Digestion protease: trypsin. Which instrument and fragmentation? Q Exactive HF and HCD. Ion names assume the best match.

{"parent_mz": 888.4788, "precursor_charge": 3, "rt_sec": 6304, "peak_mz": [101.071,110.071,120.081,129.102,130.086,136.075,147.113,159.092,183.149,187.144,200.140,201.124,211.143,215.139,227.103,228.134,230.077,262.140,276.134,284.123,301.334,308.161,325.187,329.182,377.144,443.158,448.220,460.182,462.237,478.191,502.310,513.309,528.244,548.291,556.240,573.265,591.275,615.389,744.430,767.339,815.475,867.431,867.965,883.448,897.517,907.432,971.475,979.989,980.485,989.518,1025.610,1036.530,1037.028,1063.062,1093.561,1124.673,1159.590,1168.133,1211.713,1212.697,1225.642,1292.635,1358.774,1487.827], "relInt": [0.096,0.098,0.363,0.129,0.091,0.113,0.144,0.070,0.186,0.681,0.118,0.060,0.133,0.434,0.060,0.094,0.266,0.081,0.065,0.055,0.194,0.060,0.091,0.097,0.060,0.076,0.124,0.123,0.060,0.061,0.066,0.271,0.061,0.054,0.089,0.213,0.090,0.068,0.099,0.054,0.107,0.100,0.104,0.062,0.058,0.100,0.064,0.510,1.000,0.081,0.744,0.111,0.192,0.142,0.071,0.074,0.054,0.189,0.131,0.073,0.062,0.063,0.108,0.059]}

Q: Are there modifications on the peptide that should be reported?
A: Modifications to report: none.

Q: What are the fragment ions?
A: 147.113: y1 +K, 502.310: y4 +AQR, 615.389: y5 +L, 744.430: y6 +E, 815.475: y7 +A, 1025.610: y9 +PL, 513.309: y9^2, 1124.673: y10 +V, 1211.713: y11 +S, 1358.774: y12 +F, 989.518: y17^2, 1063.062: y18^2 +F, 1168.133: y20^2 +PI, 215.139: b2 +TL, 329.182: b3 +N, 129.102: y1-H2O, 130.086: y1-NH3, 1159.590: b10-H2O, 187.144: a2, 183.149: int(PI-CO), 200.140: int(LN-CO), 211.143: int(PI), 228.134: int(LN), 276.134: int(FQ), 325.187: int(LNP), 462.237: int(QFSV), 101.071: imm(Q), 120.081: imm(F)

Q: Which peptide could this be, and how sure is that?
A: TLNPIFNETFQFSVPLAELAQRK
Estimated confidence: near certain

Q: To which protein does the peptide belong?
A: Synaptotagmin-3 (Syt3, O35681), residues 356 to 378; the same sequence is also encoded elsewhere (other genes: 1).

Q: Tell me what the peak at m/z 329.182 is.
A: Peak at m/z 329.182, assigned b3: the first 3 residues (TLN), charge 1+.